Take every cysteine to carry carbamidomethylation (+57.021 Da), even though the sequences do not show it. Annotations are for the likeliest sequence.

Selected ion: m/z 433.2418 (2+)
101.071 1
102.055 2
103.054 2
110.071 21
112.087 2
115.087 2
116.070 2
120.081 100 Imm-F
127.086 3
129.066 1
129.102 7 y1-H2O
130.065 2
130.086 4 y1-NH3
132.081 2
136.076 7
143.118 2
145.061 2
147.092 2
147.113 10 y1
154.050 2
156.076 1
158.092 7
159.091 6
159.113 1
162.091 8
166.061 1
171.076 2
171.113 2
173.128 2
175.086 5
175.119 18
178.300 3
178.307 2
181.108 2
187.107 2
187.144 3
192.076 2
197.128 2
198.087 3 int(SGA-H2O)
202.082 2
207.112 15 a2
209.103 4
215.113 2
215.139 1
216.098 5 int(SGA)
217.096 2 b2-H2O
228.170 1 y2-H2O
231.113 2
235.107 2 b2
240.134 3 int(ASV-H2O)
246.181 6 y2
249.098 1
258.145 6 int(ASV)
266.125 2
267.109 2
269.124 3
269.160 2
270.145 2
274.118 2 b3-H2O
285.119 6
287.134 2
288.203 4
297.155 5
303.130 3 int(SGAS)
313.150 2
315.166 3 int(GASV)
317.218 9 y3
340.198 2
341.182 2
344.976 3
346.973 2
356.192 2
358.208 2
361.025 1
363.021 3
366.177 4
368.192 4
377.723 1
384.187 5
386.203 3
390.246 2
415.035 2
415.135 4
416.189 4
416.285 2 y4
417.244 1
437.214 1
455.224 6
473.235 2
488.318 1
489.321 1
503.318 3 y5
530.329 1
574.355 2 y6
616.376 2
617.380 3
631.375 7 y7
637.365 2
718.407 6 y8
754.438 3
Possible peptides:
- FSGASVAVK, 0.99
Modifications: none
Calculated mass: 864.4705 Da
Source protein: superoxide dismutase (D2KHX0)
Organism: Scylla paramamosain
Measured neutral mass: 864.469 Da
Residues the ladder does not order: none

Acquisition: In terms of species, the sample is from Scylla paramamosain. Digestion was done with trypsin. Instrument and fragmentation method: Orbitrap Fusion Lumos, HCD.